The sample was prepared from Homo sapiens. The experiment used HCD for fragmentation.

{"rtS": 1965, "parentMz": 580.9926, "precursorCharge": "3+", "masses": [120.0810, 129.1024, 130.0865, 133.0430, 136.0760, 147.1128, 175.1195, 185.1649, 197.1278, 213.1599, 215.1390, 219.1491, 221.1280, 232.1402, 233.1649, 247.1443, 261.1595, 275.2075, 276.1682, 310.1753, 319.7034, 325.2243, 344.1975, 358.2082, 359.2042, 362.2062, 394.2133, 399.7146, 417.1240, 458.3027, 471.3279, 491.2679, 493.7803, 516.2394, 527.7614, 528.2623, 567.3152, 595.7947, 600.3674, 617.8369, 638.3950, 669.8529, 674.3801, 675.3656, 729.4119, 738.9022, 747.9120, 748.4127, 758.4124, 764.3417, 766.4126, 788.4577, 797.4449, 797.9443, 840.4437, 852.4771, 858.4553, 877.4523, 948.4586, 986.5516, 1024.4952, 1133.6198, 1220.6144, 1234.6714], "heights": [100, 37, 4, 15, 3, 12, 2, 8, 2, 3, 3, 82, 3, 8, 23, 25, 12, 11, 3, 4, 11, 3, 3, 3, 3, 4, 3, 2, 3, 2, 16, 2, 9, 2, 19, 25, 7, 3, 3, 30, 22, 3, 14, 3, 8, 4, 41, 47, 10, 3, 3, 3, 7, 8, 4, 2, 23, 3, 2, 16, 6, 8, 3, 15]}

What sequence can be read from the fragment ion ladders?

The precursor is at m/z 580.9926, its charge is 3+, and its neutral mass is 1739.956 Da.

y ladder (C-terminus first), start = water + proton (19.018):
y1 147.1128: +128.0950 = K
y2 275.2075: +128.0947 = K
y4 471.3279: +196.1204 = a gap that may be P + V (this step gives no order)
y5 600.3674: +129.0395 = E
y6 729.4119: +129.0445 = E
y7 858.4553: +129.0434 = E
y8 986.5516: +128.0963 = K
y9 1133.6198: +147.0682 = F
y10 1234.6714: +101.0516 = T
Subtracting the last y ion from MH+: 506.29 = an unassigned stretch

b series (read from the N-terminus; start 1.007, a proton):
b2 247.1443: +246.1370 = a gap that may be F + V (this step gives no order)
b3 394.2133: +147.0690 = F

b 394.2133 plus y 1234.6714 differs from the neutral mass plus two protons by 113.09 = L/I

That gives <246.1370>FLTFKEEE<196.1204>KK; these steps do not settle the rest. L stands for leucine or isoleucine, which have the same mass.

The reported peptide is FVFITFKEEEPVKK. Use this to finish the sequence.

246.1370: FV, 246.137 by calculation
196.1204: PV, 196.121 by calculation
Total: 1739.950 Da calculated, 1739.956 Da from the precursor.

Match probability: 99%
Assigned peaks: 147.1128 [y1] | 275.2075 [y2] | 471.3279 [y4] | 600.3674 [y5] | 729.4119 [y6] | 858.4553 [y7] | 986.5516 [y8] | 493.7803 [y8^2] | 1133.6198 [y9] | 567.3152 [y9^2] | 1234.6714 [y10] | 617.8369 [y10^2] | 674.3801 [y11^2] | 747.9120 [y12^2] | 797.4449 [y13^2] | 247.1443 [b2] | 394.2133 [b3] | 129.1024 [y1-H2O] | 130.0865 [y1-NH3] | 840.4437 [y7-H2O] | 738.9022 [y12-H2O^2] | 219.1491 [a2] | 197.1278 [internal-PV] | 215.1390 [internal-IT] | 233.1649 [internal-FI-CO] | 261.1595 [internal-FI] | 276.1682 [internal-FK] | 325.2243 [internal-PVK] | 344.1975 [internal-FIT-H2O] | 362.2062 [internal-FIT] | 120.0810 [imm. F] | 748.4127 [y12^2 13C] | 797.9443 [y13^2 13C]